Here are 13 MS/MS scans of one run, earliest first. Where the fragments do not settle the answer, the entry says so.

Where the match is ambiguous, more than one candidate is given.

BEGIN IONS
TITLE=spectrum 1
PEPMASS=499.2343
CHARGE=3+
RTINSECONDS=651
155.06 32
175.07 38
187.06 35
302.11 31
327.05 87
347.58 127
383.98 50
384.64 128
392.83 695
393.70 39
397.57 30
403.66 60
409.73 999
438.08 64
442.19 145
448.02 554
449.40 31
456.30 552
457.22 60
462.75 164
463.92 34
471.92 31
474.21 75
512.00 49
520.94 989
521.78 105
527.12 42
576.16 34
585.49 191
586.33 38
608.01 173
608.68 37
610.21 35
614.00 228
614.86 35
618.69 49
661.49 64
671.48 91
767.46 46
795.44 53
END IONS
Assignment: not identified

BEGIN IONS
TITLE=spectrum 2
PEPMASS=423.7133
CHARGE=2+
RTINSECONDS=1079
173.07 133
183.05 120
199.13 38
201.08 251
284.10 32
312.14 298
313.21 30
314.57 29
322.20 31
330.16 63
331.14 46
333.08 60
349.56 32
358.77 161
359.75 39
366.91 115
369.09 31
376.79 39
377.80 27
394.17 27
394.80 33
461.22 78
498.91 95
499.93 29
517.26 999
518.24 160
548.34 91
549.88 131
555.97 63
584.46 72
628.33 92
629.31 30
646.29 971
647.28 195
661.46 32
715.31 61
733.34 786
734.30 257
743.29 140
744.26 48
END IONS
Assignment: ISEPSGEK
Chance of being right: 0.85
Modifications: none
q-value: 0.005
From protein: ATPase dynein-related AAA domain-containing protein (mhp696, Q5ZZL2)
Protein positions: 433-440
Assigned peaks: y3 (333.08); y5 (517.26); y6 (646.29); y7 (733.34); b2 (201.08); b3 (330.16); y6-18 (628.33); y7-18 (715.31); b2-18 (183.05); b3-18 (312.14); a2 (173.07); y5 isotope (518.24); y6 isotope (647.28); y7 isotope (734.30)

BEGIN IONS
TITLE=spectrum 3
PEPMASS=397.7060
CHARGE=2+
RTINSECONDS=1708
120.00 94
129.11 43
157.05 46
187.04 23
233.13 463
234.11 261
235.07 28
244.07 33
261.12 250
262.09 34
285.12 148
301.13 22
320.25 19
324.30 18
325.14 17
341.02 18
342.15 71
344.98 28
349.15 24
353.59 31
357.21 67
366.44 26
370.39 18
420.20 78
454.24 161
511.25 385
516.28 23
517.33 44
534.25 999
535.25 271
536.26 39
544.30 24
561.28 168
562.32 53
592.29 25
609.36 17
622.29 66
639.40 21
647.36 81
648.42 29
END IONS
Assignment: FLNADSK
Chance of being right: 0.99
Modifications: none
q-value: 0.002
From protein: Lipoprotein (mhp378, Q600S6)
Protein positions: 643-649
Assigned peaks: y2 (234.11); y3 (349.15); y4 (420.20); y5 (534.25); y6 (647.36); b2 (261.12); b5 (561.28); y1-18 (129.11); y5-18 (516.28); b3-18 (357.21); b5-17 (544.30); a2 (233.13); y5 isotope (535.25); b5 isotope (562.32)

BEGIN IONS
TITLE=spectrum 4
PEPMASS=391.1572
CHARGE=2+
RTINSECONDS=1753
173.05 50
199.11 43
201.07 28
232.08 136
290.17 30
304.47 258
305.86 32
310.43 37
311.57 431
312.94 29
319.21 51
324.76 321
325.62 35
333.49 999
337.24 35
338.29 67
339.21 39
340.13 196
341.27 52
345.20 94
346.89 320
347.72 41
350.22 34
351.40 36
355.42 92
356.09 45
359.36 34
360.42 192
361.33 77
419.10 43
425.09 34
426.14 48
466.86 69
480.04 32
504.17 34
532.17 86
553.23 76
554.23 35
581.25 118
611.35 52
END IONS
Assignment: no confident match

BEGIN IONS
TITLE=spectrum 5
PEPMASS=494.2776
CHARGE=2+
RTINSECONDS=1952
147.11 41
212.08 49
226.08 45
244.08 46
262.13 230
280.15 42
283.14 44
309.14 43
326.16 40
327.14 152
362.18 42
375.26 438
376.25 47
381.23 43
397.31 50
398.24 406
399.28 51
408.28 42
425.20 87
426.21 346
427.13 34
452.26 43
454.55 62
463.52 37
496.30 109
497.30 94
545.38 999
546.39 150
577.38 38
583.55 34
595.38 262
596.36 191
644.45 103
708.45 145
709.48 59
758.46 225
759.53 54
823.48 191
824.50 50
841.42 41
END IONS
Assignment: QTNVAVIDK
Chance of being right: 0.98
Modifications: none
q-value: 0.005
From protein: ribose-phosphate diphosphokinase (prsA, Q5ZZN2)
Protein positions: 190-198
Assigned peaks: y1 (147.11); y2 (262.13); y3 (375.26); y5 (545.38); y6 (644.45); y7 (758.46); y2-18 (244.08); b2-18 (212.08); b3-18 (326.16); b3-17 (327.14); b4-18 (425.20); b4-17 (426.21); b5-18 (496.30); b6-18 (595.38); b7-18 (708.45); b8-18 (823.48); y3 isotope (376.25); b4-17 isotope (427.13); y5 isotope (546.39); y7 isotope (759.53)

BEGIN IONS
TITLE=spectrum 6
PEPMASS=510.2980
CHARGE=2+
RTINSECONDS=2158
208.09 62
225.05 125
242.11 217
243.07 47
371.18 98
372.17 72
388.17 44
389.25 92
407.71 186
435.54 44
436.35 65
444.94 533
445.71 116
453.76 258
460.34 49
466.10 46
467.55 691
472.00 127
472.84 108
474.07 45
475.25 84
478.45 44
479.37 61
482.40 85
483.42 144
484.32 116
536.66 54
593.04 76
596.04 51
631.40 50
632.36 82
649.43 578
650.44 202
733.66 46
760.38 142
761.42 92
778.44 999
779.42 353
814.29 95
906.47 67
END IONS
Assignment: LQEFLNKK
Chance of being right: 0.80
Assigned peaks: y3 (389.25); y5 (649.43); y6 (778.44); y7 (906.47); y7^2 (453.76); b2 (242.11); b3 (371.18); y5-17 (632.36); y6-18 (760.38); y7-18^2 (444.94); b2-17 (225.05); y5 isotope (650.44); y6 isotope (779.42)

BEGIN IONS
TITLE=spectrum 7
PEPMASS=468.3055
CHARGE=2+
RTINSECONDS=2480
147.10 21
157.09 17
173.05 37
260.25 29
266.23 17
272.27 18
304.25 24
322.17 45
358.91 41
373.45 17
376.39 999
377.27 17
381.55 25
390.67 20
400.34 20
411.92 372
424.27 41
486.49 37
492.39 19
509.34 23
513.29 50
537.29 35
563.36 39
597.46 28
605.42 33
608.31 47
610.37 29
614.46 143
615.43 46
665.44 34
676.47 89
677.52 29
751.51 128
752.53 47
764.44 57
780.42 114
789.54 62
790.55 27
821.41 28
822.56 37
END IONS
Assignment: IAHQLLLK
Chance of being right: 0.98
Modifications: none
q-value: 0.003
From protein: Surface lipoprotein (p65, Q5ZZN0)
Protein positions: 333-340
Assigned peaks: y1 (147.10); y2 (260.25); y4 (486.49); y5 (614.46); y6 (751.51); y6^2 (376.39); y7 (822.56); y7^2 (411.92); b3 (322.17); b5 (563.36); b6 (676.47); b7 (789.54); y5-17 (597.46); b3-18 (304.25); y5 isotope (615.43); b6 isotope (677.52); y6 isotope (752.53); b7 isotope (790.55)

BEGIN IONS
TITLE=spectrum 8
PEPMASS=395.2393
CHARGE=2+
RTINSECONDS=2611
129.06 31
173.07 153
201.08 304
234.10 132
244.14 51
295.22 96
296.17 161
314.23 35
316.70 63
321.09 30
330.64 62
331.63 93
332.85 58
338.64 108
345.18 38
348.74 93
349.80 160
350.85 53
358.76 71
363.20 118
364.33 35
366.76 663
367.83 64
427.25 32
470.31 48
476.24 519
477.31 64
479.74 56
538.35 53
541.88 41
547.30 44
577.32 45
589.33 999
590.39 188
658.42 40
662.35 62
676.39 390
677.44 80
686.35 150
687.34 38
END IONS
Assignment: LSIIESK
Chance of being right: 0.90
Modifications: none
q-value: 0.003
From protein: DNA topoisomerase (ATP-hydrolyzing) (parE, Q602B5)
Protein positions: 385-391
Assigned peaks: y2 (234.10); y3 (363.20); y4 (476.24); y5 (589.33); y5^2 (295.22); y6 (676.39); y6^2 (338.64); b2 (201.08); b3 (314.23); b4 (427.25); y1-18 (129.06); y3-18 (345.18); y6-18 (658.42); b3-18 (296.17); b5-18 (538.35); a2 (173.07); y3 isotope (364.33); y4 isotope (477.31); y5 isotope (590.39); y6 isotope (677.44)

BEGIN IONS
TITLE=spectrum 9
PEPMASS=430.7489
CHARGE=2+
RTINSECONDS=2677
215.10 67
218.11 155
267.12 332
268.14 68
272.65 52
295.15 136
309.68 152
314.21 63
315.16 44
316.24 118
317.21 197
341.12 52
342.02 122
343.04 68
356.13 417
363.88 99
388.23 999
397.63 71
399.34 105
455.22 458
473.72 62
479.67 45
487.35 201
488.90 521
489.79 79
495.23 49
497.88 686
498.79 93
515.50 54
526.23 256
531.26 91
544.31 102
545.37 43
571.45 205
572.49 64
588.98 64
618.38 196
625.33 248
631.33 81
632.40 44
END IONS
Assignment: EIMVAVAK
Chance of being right: 0.90
Modifications: none
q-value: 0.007
From protein: Probable transcriptional regulatory protein mhp472 (mhp472, Q9RGC3)
Protein positions: 31-38
Assigned peaks: y2 (218.11); y3 (317.21); y4 (388.23); y5 (487.35); y6 (618.38); y6^2 (309.68); b5 (544.31); b3-18 (356.13); b4-18 (455.22); b5-18 (526.23); b6-18 (625.33); a2 (215.10); b5 isotope (545.37)

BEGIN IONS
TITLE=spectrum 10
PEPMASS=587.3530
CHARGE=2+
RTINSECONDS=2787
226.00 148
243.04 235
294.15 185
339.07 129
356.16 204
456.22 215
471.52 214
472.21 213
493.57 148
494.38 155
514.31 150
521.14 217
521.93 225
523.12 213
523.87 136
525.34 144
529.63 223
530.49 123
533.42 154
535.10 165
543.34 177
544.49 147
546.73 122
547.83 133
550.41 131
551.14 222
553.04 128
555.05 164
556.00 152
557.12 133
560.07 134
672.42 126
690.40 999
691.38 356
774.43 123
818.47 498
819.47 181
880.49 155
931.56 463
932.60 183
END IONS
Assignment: NQIKPVTVFK
Chance of being right: 0.98
Modifications: none
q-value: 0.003
From protein: Alanine--tRNA ligase (alaS, Q601M2)
Protein positions: 383-392
Assigned peaks: y2 (294.15); y4 (494.38); y6 (690.40); y7 (818.47); y8 (931.56); b2 (243.04); b3 (356.16); b8 (880.49); y6-18 (672.42); b2-17 (226.00); b3-17 (339.07); a4 (456.22); y6 isotope (691.38); y7 isotope (819.47); y8 isotope (932.60)

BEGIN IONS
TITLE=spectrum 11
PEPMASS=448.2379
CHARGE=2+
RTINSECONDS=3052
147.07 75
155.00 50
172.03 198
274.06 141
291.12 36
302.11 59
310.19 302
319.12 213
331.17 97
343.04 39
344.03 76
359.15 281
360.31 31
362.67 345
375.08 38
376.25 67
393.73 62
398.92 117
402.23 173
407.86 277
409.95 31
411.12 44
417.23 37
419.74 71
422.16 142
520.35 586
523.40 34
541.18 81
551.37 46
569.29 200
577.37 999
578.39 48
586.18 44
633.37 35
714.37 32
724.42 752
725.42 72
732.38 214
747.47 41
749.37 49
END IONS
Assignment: GNFGPIYK
Chance of being right: 0.98
Modifications: none
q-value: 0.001
From protein: ABC transporter permease (dppB_2, A0A223MB07)
Protein positions: 80-87
Assigned peaks: y1 (147.07); y2 (310.19); y4 (520.35); y5 (577.37); y6 (724.42); y6^2 (362.67); y7^2 (419.74); b2 (172.03); b3 (319.12); b4 (376.25); b6 (586.18); b7 (749.37); b2-17 (155.00); b3-17 (302.11); b4-17 (359.15); b6-17 (569.29); b7-17 (732.38); a3 (291.12); b4-17 isotope (360.31); y5 isotope (578.39); y6 isotope (725.42)

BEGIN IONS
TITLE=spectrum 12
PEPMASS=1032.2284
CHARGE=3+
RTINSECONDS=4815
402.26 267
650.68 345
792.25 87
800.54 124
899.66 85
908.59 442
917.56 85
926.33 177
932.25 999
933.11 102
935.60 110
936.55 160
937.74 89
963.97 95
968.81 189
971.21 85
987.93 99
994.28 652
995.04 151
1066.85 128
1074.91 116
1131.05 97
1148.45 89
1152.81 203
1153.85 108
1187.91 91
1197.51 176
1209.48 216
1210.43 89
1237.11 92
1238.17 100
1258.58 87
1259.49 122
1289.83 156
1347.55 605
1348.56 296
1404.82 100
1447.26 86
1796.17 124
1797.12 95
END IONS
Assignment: DADFIVITAGRPQKPGETRLELVADNIR
Chance of being right: 0.80
Assigned peaks: y3 (402.26); y7 (800.54); y11^2 (650.68); y14^2 (792.25); y17^2 (968.81); y25^3 (932.25); y27^3 (994.28); b17 (1796.17); b21^2 (1148.45); b24^2 (1289.83); b25^2 (1347.55); b20-18^2 or y19^2 (1074.91); b17 isotope (1797.12)

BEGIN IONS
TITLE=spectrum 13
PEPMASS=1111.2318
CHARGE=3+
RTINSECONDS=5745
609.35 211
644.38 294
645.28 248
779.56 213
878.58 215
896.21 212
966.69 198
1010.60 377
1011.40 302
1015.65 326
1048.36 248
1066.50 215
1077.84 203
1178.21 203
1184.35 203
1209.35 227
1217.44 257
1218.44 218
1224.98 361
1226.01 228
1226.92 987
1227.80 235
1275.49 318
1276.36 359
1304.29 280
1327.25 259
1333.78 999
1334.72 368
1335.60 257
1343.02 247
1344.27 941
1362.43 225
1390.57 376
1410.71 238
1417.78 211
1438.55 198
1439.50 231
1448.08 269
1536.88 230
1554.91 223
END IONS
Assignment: none found

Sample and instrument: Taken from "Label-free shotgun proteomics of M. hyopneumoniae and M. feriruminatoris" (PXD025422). Species listed for the study: Mesomycoplasma hyopneumoniae 232 and Mycoplasma feriruminatoris. Conditions of this sample: strain: 232; material: cells; medium: Hayflick medium without glucose with 0.5% sodium pyruvate; time: 48 h growth. Enzyme used for proteolysis: trypsin. The instrument was LTQ Orbitrap Velos, and the fragmentation method was CID. Fragments were measured at unit resolution, so match them within 0.5 m/z.